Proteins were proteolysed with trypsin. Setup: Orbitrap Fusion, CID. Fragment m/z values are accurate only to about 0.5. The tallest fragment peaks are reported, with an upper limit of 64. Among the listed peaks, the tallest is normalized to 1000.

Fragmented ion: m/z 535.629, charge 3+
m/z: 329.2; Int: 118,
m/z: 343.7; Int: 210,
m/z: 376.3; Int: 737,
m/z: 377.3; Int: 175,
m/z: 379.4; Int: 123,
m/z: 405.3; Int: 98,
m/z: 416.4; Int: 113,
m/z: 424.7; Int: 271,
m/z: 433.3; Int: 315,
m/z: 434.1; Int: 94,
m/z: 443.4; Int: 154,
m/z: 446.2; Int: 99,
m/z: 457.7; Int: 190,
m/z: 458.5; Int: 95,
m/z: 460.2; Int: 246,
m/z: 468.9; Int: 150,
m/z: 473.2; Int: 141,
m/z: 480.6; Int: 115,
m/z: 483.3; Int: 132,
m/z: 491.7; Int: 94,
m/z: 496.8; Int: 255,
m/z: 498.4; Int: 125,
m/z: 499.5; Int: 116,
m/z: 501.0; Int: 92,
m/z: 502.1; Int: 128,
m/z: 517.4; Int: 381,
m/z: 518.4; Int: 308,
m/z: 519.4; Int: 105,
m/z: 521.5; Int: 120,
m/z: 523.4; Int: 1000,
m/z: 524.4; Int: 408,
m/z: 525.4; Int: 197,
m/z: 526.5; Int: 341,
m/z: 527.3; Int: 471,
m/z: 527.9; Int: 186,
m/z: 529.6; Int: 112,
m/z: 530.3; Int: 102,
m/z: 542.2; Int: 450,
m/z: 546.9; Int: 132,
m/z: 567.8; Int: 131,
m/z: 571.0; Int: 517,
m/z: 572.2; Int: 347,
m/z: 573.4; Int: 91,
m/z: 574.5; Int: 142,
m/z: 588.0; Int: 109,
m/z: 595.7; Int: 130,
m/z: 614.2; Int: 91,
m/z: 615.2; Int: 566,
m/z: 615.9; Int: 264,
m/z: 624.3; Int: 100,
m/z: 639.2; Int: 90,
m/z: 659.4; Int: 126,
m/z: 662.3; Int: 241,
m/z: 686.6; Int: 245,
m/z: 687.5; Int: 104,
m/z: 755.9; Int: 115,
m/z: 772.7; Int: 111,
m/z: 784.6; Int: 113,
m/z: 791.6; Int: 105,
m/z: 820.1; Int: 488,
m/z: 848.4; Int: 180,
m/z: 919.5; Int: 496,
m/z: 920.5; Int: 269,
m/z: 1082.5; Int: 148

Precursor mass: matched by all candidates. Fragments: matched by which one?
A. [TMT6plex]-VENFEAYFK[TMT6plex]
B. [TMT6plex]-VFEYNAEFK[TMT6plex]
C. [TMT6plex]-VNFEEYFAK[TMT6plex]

Choose A, [TMT6plex]-VENFEAYFK[TMT6plex].

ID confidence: near certain
What each peak is: y1 +K[TMT6plex] (376.3), y2 +F (523.4), y3 +Y (686.6), y4^2 +A (379.4), y6^2 +FE (517.4), y7^2 +N (574.5), y8^2 +E (639.2), b1 +[TMT6plex]-V (329.2), b5 (848.4), b5^2 (424.7), b6 +A (919.5), b6^2 (460.2), b7 +Y (1082.5), b7^2 (542.2), b8^2 +F (615.2), y1+i (377.3), y2+i (524.4), y3+i (687.5), b6+i (920.5)